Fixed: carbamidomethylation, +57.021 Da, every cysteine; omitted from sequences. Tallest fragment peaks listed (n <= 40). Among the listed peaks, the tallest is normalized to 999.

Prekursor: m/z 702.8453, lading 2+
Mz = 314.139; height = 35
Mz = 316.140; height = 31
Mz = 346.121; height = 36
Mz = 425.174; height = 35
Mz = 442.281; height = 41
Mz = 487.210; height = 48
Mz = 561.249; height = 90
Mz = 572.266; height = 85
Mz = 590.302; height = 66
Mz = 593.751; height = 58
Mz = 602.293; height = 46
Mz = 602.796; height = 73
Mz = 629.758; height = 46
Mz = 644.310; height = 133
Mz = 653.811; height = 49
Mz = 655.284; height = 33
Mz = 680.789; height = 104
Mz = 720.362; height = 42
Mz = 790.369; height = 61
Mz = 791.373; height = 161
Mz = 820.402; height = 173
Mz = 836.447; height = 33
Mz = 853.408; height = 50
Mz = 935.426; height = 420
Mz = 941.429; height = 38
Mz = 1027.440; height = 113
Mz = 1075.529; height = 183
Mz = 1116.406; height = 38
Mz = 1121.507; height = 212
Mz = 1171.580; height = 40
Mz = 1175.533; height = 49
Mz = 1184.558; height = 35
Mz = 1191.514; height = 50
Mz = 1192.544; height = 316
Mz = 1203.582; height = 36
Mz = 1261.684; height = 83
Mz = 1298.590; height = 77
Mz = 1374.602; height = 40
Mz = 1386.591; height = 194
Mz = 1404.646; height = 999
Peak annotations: 346.121 [internal-DTE], 644.310 [y12-H2O²⁺], 820.402 [y8], 935.426 [y9], 941.429 [b9-H2O], 1121.507 [y10], 1192.544 [y11]
First choice: VLAWDTESGIADK 90%
Mods: none
Precursor error: -12.2 ppm
Cleavages seen: 4 of 12
Order taken from the database: V1-L2, T6-K13

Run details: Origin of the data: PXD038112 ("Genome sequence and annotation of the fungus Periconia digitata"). Sample from Periconia digitata. Sample details: strain: Y3 (CNCM I-4278); material: mycelium. The proteins were cleaved with trypsin. Run on timsTOF Pro.